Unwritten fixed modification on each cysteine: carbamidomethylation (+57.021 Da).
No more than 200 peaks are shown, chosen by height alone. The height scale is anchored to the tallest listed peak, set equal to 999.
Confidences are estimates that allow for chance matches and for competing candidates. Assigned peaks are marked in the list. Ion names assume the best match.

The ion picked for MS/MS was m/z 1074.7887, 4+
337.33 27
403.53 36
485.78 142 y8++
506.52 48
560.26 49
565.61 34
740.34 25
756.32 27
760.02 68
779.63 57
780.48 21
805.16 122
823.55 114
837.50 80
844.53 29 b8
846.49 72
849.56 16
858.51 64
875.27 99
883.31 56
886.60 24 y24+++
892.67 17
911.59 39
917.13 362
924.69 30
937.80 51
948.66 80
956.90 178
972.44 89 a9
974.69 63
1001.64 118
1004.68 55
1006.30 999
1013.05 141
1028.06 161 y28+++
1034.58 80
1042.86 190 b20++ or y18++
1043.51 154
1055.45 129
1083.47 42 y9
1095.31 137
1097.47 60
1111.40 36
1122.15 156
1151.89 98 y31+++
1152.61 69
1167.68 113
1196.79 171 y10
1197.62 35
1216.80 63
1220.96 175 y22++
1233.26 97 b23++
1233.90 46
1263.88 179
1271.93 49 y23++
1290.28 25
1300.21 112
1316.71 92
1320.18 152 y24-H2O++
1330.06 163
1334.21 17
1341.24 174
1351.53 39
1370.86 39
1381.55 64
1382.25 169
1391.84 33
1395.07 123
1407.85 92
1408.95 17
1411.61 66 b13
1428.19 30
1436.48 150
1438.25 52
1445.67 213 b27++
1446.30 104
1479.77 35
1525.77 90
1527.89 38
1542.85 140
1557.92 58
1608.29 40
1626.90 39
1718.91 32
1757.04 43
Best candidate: EFPIANGDRQSPVDIDTGTAQHDPSLQPLLICYDKVASK
Reliability: 90%
Runners-up: n/a
Mods: only the fixed ones
Calculated mass: 4295.1169 Da
Error: +2.1 ppm
Explained intensity: 21%
Cleavages seen: 11 of 38
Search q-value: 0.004
Measured neutral mass: 4295.126 Da
Order taken from the database: E1-D8, R9-S11, P12-V13, D14-I15, G18-D23, P24-Q27, P28-L29, C32-K39

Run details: The sample was prepared from Rattus norvegicus. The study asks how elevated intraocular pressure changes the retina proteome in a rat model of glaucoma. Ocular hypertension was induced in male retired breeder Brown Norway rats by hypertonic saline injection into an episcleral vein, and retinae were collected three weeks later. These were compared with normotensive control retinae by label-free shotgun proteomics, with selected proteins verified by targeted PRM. The sample: strain: Brown Norway; material: retina. The enzyme used for digestion was trypsin. Instrument of acquisition: LTQ Orbitrap Velos. Fragment masses are of low resolution, good to about 0.5 m/z.